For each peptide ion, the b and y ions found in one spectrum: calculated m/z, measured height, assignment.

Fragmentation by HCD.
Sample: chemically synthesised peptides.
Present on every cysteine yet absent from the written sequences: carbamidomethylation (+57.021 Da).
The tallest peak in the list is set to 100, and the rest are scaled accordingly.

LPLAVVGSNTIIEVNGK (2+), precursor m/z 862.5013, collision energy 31
* 147.113	8 [y(1)]
* 204.134	22 [y(2)]
* 211.144	100 [b(2)]
* 318.177	52 [y(3)]
* 324.228	40 [b(3)]
* 395.265	92 [b(4)]
* 417.246	35 [y(4)]
* 494.334	65 [b(5)]
* 546.288	43 [y(5)]
* 593.402	23 [b(6)]
* 615.838	1 [y(12)²⁺]
* 650.424	6 [b(7)]
* 659.372	32 [y(6)]
* 700.891	1 [y(14)²⁺]
* 737.456	1 [b(8)]
* 772.456	11 [y(7)]
* 805.959	6 [y(16)²⁺]
* 851.499	2 [b(9)]
* 873.504	9 [y(8)]
* 952.546	8 [b(10)]
* 987.547	9 [y(9)]
* 1065.630	7 [b(11)]
* 1074.579	16 [y(10)]
* 1131.600	78 [y(11)]
* 1178.714	1 [b(12)]
* 1230.669	61 [y(12)]
* 1307.757	2 [b(13)]
* 1329.737	24 [y(13)]
* 1400.774	17 [y(14)]
* 1406.825	1 [b(14)]
* 1513.858	6 [y(15)]
* 1610.911	1 [y(16)]

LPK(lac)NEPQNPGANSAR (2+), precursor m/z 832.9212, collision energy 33
* 175.119	18 [y(1)]
* 211.144	14 [b(2)]
* 246.156	2 [y(2)]
* 333.188	3 [y(3)]
* 411.260	20 [b(3)]
* 447.231	5 [y(4)]
* 506.252	2 [y(10)²⁺]
* 518.268	3 [y(5)]
* 525.303	9 [b(4)]
* 575.290	5 [y(6)]
* 654.346	17 [b(5)]
* 666.831	1 [b(12)²⁺]
* 672.342	47 [y(7)]
* 727.853	2 [y(13)²⁺]
* 776.379	22 [y(14)²⁺]
* 786.385	12 [y(8)]
* 879.457	2 [b(7)]
* 914.444	4 [y(9)]
* 993.500	6 [b(8)]
* 1011.497	100 [y(10)]
* 1140.539	17 [y(11)]
* 1254.582	36 [y(12)]
* 1454.698	17 [y(13)]
* 1551.751	1 [y(14)]

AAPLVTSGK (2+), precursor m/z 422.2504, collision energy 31
* 143.081	13 [b(2)]
* 147.113	6 [y(1)]
* 204.134	3 [y(2)]
* 240.134	3 [b(3)]
* 291.166	6 [y(3)]
* 302.687	1 [y(6)²⁺]
* 351.213	100 [y(7)²⁺]
* 353.218	1 [b(4)]
* 386.732	1 [y(8)²⁺]
* 392.214	13 [y(4)]
* 491.282	43 [y(5)]
* 553.334	1 [b(6)]
* 604.366	27 [y(6)]
* 640.366	1 [b(7)]
* 697.388	1 [b(8)]
* 701.419	27 [y(7)]
* 772.456	1 [y(8)]

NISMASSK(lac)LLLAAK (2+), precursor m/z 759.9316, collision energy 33
* 147.113	61 [y(1)]
* 218.150	63 [y(2)]
* 228.134	11 [b(2)]
* 289.187	100 [y(3)]
* 315.166	4 [b(3)]
* 402.271	88 [y(4)]
* 515.355	49 [y(5)]
* 628.439	43 [y(6)]
* 828.555	28 [y(7)]
* 915.587	45 [y(8)]
* 1002.619	78 [y(9)]

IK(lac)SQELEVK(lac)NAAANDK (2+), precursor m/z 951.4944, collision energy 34
* 147.113	45 [y(1)]
* 262.140	23 [y(2)]
* 314.207	100 [b(2)]
* 376.183	43 [y(3)]
* 401.239	25 [b(3)]
* 447.220	61 [y(4)]
* 518.257	63 [y(5)]
* 529.298	8 [b(4)]
* 589.294	46 [y(6)]
* 658.341	23 [b(5)]
* 703.337	84 [y(7)]
* 900.467	9 [b(7)]
* 903.453	79 [y(8)]
* 1002.521	55 [y(9)]
* 1131.564	54 [y(10)]
* 1244.648	49 [y(11)]
* 1373.691	26 [y(12)]
* 1501.749	13 [y(13)]
* 1588.781	70 [y(14)]

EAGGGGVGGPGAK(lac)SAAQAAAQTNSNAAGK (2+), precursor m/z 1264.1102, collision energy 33
* 147.113	32 [y(1)]
* 204.134	55 [y(2)]
* 275.171	65 [y(3)]
* 346.208	48 [y(4)]
* 429.173	33 [b(6)]
* 460.251	29 [y(5)]
* 547.283	55 [y(6)]
* 762.374	80 [y(8)]
* 1034.488	100 [b(24)²⁺]

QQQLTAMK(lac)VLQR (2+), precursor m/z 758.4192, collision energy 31
* 175.119	29 [y(1)]
* 257.124	35 [b(2)]
* 303.178	17 [y(2)]
* 385.183	14 [b(3)]
* 416.262	27 [y(3)]
* 423.747	1 [y(6)²⁺]
* 459.265	2 [y(7)²⁺]
* 498.267	7 [b(4)]
* 515.330	19 [y(4)]
* 599.315	3 [b(5)]
* 630.361	1 [y(10)²⁺]
* 670.352	1 [b(6)]
* 715.446	36 [y(5)]
* 801.392	1 [b(7)]
* 846.487	37 [y(6)]
* 917.524	72 [y(7)]
* 1001.508	1 [b(8)]
* 1018.571	100 [y(8)]
* 1100.577	1 [b(9)]
* 1131.655	61 [y(9)]
* 1213.661	1 [b(10)]
* 1259.714	44 [y(10)]
* 1387.773	1 [y(11)]

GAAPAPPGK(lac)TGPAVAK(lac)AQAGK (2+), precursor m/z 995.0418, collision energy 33
* 147.113	16 [y(1)]
* 200.103	25 [b(3)]
* 204.134	38 [y(2)]
* 275.171	23 [y(3)]
* 297.156	48 [b(4)]
* 368.193	27 [b(5)]
* 403.230	20 [y(4)]
* 474.267	35 [y(5)]
* 745.420	16 [y(7)]
* 811.449	100 [y(16)²⁺]
* 844.489	13 [y(8)]
* 966.531	16 [y(20)²⁺]
* 977.505	22 [b(11)]
* 1012.579	16 [y(10)]
* 1069.600	21 [y(11)]
* 1170.648	26 [y(12)]
* 1524.838	16 [y(15)]
* 1621.891	22 [y(16)]

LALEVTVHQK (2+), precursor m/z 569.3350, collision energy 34
* 147.113	19 [y(1)]
* 185.128	100 [b(2)]
* 275.171	20 [y(2)]
* 298.213	20 [b(3)]
* 356.211	6 [y(6)²⁺]
* 412.230	73 [y(3)]
* 420.732	6 [y(7)²⁺]
* 427.255	13 [b(4)]
* 477.274	24 [y(8)²⁺]
* 496.282	2 [b(9)²⁺]
* 511.299	22 [y(4)]
* 512.793	11 [y(9)²⁺]
* 612.346	69 [y(5)]
* 711.415	95 [y(6)]
* 840.457	89 [y(7)]
* 953.541	61 [y(8)]
* 1024.579	26 [y(9)]

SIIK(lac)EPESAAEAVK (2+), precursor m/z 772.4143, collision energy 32
* 147.113	7 [y(1)]
* 201.123	42 [b(2)]
* 246.181	3 [y(2)]
* 314.207	35 [b(3)]
* 317.218	3 [y(3)]
* 338.187	1 [y(7)²⁺]
* 435.234	1 [b(7)²⁺]
* 446.261	5 [y(4)]
* 451.235	5 [y(9)²⁺]
* 514.324	12 [b(4)]
* 517.298	5 [y(5)]
* 614.309	3 [b(11)²⁺]
* 615.814	5 [y(11)²⁺]
* 643.366	4 [b(5)]
* 672.356	5 [y(12)²⁺]
* 675.367	11 [y(7)]
* 804.410	3 [y(8)]
* 869.461	1 [b(7)]
* 901.463	100 [y(9)]
* 1027.531	1 [b(9)]
* 1030.505	42 [y(10)]
* 1227.610	1 [b(11)]
* 1230.621	24 [y(11)]
* 1343.705	8 [y(12)]